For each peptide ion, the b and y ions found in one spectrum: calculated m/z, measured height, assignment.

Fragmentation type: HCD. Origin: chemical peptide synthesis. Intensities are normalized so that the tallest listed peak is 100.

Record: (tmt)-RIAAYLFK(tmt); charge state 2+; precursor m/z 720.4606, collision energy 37
<peaks>
#1 {376.276, 100.0} [y1]
#2 {386.271, 75.0} [b1]
#3 {402.750, 5.0} [b5²⁺]
#4 {459.292, 5.0} [b6²⁺]
#5 {499.355, 10.0} [b2]
#6 {523.344, 55.0} [y2]
#7 {532.826, 5.0} [b7²⁺]
#8 {570.393, 8.0} [b3]
#9 {636.428, 32.0} [y3]
#10 {799.492, 21.0} [y4]
#11 {804.493, 12.0} [b5]
#12 {870.529, 19.0} [y5]
#13 {917.577, 14.0} [b6]
#14 {941.566, 34.0} [y6]
#15 {1054.650, 47.0} [y7]
#16 {1064.645, 15.0} [b7]
</peaks>

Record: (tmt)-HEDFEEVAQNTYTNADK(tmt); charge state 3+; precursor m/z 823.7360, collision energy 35
<peaks>
#1 {306.153, 8.0} [b3²⁺]
#2 {376.276, 58.0} [y1]
#3 {444.208, 36.0} [b5²⁺]
#4 {491.303, 40.0} [y2]
#5 {496.272, 5.0} [b2]
#6 {508.730, 100.0} [b6²⁺]
#7 {558.264, 32.0} [b7²⁺]
#8 {562.340, 33.0} [y3]
#9 {593.783, 13.0} [b8²⁺]
#10 {611.299, 32.0} [b3]
#11 {657.812, 13.0} [b9²⁺]
#12 {676.383, 29.0} [y4]
#13 {714.833, 6.0} [b10²⁺]
#14 {758.367, 11.0} [b4]
#15 {777.430, 55.0} [y5]
#16 {887.410, 23.0} [b5]
#17 {940.494, 35.0} [y6]
#18 {1016.452, 69.0} [b6]
#19 {1041.541, 11.0} [y7]
#20 {1115.521, 40.0} [b7]
#21 {1155.584, 10.0} [y8]
#22 {1186.558, 35.0} [b8]
#23 {1314.616, 10.0} [b9]
</peaks>

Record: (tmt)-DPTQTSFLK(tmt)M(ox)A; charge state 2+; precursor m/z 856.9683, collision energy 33
<peaks>
#1 {345.197, 100.0} [b1]
#2 {442.250, 2.0} [b2]
#3 {543.298, 4.0} [b3]
#4 {594.348, 3.0} [y3]
#5 {671.356, 5.0} [b4]
#6 {707.432, 1.0} [y4]
#7 {738.927, 13.0} [b9²⁺]
#8 {772.404, 3.0} [b5]
#9 {812.444, 1.0} [b10²⁺]
#10 {859.436, 3.0} [b6]
#11 {1006.504, 4.0} [b7]
#12 {1119.588, 4.0} [b8]
#13 {1368.740, 2.0} [y10]
</peaks>